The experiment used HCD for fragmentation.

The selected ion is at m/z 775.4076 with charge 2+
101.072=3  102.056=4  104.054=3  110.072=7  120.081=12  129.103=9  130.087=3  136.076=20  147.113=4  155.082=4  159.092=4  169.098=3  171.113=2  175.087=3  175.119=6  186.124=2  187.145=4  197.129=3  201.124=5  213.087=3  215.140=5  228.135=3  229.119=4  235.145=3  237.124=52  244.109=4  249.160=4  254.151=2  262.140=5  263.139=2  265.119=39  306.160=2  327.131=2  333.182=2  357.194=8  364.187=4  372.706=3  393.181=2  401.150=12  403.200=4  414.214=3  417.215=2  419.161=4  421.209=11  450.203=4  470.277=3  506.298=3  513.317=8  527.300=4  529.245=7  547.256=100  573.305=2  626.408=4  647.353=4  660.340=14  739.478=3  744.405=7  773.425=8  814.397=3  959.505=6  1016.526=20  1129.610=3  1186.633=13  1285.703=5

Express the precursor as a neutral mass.
Applying (m/z − 1.00728) × 2 yields 1548.801 Da.

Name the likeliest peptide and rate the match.
TYVGIGWLIPGMDK [99%]

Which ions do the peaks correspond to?
547.26 y5, 237.12 a2, 265.12 b2, 1016.53 y9, 136.08 Y immonium, 660.34 y6, 1186.63 y11, 401.15 int. PGMD, 421.21 b4, 129.10 y1-H2O, 773.43 y7, 357.19 int. IGW, 529.25 y5-H2O, 959.51 y8, 262.14 y2, 1285.70 y12, 364.19 b3, 159.09 W immonium, 450.20 y4, 155.08 int. PG, 403.20 b4-H2O, 147.11 y1, 244.11 int. GW, 235.15 int. YV-CO, 414.21 int. GIGW, 104.05 M immonium, 130.09 y1-NH3, 1129.61 y10, 470.28 int. IGWL, 228.14 int. GIG, 171.11 int. GI, 393.18 y3, 573.31 b6-H2O, 263.14 int. YV

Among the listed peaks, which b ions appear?
b2, b3 and b4.

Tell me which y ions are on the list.
y1, y2, y3, y4, y5, y6, y7, y8, y9, y10, y11 and y12.

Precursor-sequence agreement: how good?
Using the theoretical m/z of 775.4078, one obtains an error of -0.3 ppm.